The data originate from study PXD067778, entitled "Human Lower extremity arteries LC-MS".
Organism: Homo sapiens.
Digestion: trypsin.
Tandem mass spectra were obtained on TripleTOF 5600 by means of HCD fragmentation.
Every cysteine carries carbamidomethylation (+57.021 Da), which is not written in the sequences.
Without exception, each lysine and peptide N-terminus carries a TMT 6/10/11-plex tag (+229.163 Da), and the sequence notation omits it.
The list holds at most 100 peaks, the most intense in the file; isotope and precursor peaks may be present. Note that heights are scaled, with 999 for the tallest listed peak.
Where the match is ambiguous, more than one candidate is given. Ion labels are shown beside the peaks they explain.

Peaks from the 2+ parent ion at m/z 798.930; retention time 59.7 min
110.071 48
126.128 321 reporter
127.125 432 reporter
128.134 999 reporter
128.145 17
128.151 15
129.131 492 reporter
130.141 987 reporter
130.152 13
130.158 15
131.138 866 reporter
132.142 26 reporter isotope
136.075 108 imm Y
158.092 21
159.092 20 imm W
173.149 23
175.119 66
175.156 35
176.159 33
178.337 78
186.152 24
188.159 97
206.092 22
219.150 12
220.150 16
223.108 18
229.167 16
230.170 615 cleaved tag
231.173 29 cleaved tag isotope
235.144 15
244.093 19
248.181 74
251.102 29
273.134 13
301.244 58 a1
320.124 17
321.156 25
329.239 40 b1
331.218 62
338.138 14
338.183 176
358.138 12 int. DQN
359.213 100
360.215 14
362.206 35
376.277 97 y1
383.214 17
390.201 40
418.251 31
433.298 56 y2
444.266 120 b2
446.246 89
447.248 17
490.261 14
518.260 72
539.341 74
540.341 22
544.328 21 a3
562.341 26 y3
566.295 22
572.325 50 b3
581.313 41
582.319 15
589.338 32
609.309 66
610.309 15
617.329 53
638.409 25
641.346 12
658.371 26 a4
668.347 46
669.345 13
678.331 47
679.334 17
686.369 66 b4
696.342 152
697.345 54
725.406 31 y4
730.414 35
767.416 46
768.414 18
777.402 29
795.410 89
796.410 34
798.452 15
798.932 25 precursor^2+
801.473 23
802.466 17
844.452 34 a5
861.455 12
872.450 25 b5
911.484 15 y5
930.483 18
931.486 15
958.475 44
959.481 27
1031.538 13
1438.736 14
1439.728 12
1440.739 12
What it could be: {"VDQNWYEGK": 0.90}
Mods: only the fixed ones
Chemical formula: C67[13C]8H111N15[15N]2O21
Monoisotopic mass: 1595.8350 Da
Matched intensity: 68%
Bond coverage: 8 of 8
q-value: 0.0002
Protein's organism: Homo sapiens
Order taken from the database: none
Likely also present: ESYSVYVYK, 2+, precursor 798.44. Ions: b2 446.246, y2 539.341, b3 609.309, y3 638.409, b4 696.342, b5 795.410, y4 801.473, b6 958.475